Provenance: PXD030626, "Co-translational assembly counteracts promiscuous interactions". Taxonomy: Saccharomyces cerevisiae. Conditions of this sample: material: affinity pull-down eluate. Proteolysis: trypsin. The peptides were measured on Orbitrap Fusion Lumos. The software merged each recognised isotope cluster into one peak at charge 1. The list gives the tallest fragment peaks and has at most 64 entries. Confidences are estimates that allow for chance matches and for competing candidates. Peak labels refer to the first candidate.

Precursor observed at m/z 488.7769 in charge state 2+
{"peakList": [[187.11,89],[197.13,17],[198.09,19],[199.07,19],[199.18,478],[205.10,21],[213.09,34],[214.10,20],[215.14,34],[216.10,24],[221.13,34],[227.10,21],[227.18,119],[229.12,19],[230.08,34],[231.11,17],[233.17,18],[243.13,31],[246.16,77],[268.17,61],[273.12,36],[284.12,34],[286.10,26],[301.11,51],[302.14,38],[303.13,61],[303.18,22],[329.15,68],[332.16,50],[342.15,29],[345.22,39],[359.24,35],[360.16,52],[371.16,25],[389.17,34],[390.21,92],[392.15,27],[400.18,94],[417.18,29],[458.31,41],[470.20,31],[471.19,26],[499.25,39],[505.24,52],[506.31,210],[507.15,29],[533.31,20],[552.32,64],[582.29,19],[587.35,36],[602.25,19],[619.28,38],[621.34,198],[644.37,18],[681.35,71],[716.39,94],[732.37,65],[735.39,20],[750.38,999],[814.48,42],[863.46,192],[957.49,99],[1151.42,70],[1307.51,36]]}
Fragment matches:
246.16,y2 +AR
359.24,y3 +L
506.31,y4 +F
621.34,y5 +D
750.38,y6 +E
863.46,y7 +I
227.18,b2 +LI
732.37,y6-18
199.18,a2
215.14,IE-28 internal
243.13,IE internal
392.15,EDF internal
505.24,IEDF internal
Candidates: {"LIEDFLAR": "99%"}
PTMs: none
Molecular formula: C45H73N11O13
Intensity explained: 55%
Bonds covered: 6 of 7
Precursor neutral mass: 975.539 Da
Order taken from the database: A7-R8